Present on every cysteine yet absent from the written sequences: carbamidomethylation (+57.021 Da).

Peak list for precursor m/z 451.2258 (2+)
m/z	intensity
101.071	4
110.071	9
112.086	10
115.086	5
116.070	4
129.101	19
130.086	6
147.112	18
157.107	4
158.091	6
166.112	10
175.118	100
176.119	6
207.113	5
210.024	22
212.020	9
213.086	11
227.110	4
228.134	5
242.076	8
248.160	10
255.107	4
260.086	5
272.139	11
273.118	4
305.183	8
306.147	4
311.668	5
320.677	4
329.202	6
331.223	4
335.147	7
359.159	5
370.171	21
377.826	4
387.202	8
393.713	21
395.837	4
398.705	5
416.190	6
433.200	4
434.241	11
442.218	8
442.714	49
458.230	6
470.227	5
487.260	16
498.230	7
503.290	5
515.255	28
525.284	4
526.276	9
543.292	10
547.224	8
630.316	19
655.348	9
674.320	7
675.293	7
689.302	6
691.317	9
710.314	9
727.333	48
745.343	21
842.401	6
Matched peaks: 175.118 y1, 387.202 y3, 543.292 y5, 630.316 y6, 745.343 y7, 272.139 b2, 416.190 b4, 515.255 b5, 727.333 b7, 157.107 y1-H2O, 158.091 y1-NH3, 273.118 y2-NH3, 370.171 y3-NH3, 525.284 y5-H2O, 255.107 b2-NH3, 498.230 b5-NH3, 710.314 b7-NH3, 487.260 a5, 442.218 precursor-H2O++, 442.714 precursor-NH3++, 213.086 int(PD), 242.076 int(DSG-H2O), 260.086 int(DSG), 112.086 immonium R-NH3, 176.119 y1 13C
ID: RDSGVPDR
Estimated probability: 0.99
Calculated mass: 900.4413 Da
Explained intensity: 59%
Bond coverage: 6 of 7
Taxon: Homo sapiens
Precursor neutral mass: 900.437 Da
Residues the ladder does not order: P6-D7

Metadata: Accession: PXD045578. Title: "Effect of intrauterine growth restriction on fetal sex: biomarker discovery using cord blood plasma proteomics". The sample material stems from Homo sapiens. The study compares cord blood plasma proteomes of neonates with intrauterine growth restriction (IUGR) against appropriate-for-gestational-age (AGA) neonates. It looks for protein changes and cardiometabolic risk markers. Plasma reduced with DTT, alkylated with iodoacetamide, S-trap trypsin digestion, HLB desalting; nanoLC C18 120 min gradient on Orbitrap Fusion Lumos, DDA with ion-trap HCD MS/MS. Recorded for this sample: material: cord blood plasma. Protease used: trypsin. Run on Orbitrap Fusion Lumos, fragmented with HCD.